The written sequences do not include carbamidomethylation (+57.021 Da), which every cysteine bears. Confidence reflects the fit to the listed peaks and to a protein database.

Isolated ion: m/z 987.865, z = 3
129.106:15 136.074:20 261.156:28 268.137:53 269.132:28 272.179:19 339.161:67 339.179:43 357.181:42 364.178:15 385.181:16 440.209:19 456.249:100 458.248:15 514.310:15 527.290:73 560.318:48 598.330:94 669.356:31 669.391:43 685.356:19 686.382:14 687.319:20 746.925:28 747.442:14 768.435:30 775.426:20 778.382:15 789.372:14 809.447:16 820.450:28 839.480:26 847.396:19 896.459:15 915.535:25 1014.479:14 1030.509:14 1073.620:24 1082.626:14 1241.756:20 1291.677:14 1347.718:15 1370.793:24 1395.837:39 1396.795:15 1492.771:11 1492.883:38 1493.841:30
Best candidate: [+42.0106]-AATAVAAAVAGTESAQGPPGPAASLELWLNK
Reliability: 0.90
Formula: C131H209N35O43 | Theoretical neutral mass: 2960.5244 Da | Explained intensity: 50% | Protein match: ADP-ribosylation factor-binding protein GGA2 (GGA2, Q9UJY4) | Taxon: Homo sapiens | Precursor neutral mass: 2960.573 Da
Labelled peaks:
129.106 15 unknown
136.074 20 unknown
261.156 28 y2+
268.137 53 b3-H2O+
269.132 28 unknown
272.179 19 unknown
339.161 67 b4-H2O+
339.179 43 unknown
357.181 42 b4+
364.178 15 unknown
385.181 16 unknown
440.209 19 unknown
456.249 100 b5+
458.248 15 unknown
514.310 15 unknown
527.290 73 b6+
560.318 48 y4+
598.330 94 b7+
669.356 31 b8+
669.391 43 unknown
685.356 19 unknown
686.382 14 unknown
687.319 20 unknown
746.925 28 y14++
747.442 14 unknown
768.435 30 b9+
775.426 20 y15++
778.382 15 unknown
789.372 14 unknown
809.447 16 unknown
820.450 28 unknown
839.480 26 b10+
847.396 19 unknown
896.459 15 unknown
915.535 25 y7+
1014.479 14 unknown
1030.509 14 unknown
1073.620 24 y9+
1082.626 14 unknown
1241.756 20 unknown
1291.677 14 unknown
1347.718 15 unknown
1370.793 24 unknown
1395.837 39 unknown
1396.795 15 unknown
1492.771 11 unknown
1492.883 38 unknown
1493.841 30 unknown

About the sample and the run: Species: Homo sapiens. Sample details: strain: 414C2 induced pluripotent stem cell line; material: cells. For digestion, trypsin was used. Spectra from TripleTOF 5600.